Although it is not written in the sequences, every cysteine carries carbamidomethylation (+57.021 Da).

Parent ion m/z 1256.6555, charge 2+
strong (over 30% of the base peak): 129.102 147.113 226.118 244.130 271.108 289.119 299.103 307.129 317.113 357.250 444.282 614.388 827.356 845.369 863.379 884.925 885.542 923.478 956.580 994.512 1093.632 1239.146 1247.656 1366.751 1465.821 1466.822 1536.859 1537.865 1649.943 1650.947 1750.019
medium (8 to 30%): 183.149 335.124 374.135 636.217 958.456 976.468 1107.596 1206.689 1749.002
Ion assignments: 129.10: y1-H2O, 147.11: y1, 244.13: internal DK, 307.13: a2, 317.11: b2-H2O, 335.12: b2, 357.25: y3, 374.14: b3-H2O, 444.28: y4, 614.39: y6, 636.22: b5, 845.37: b7-H2O, 863.38: b7, 885.54: y9, 956.58: y10, 958.46: b8-H2O, 976.47: b8, 1093.63: y11, 1247.66: precursor-H2O 2+, 1366.75: y13, 1465.82: y14, 1466.82: y14 isotope, 1536.86: y15, 1537.87: y15 isotope, 1649.94: y16, 1650.95: y16 isotope, 1749.00: y17, 1750.02: y17 isotope
Ranked matches:
* [Acetyl]-EYGEDKVIAVCIHASALAVSPLK | 0.75

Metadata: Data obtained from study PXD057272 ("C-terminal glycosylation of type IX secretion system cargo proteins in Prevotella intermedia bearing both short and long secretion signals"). Species: Prevotella intermedia ATCC 25611 = DSM 20706. Experimental condition: strain: ATCC 25611; medium: brain-heart infusion and tryptic soy broth with hemin, vitamin K and cysteine; time: 24 h growth. Digestion protease: trypsin. What were the spectra measured on? Orbitrap Fusion Lumos.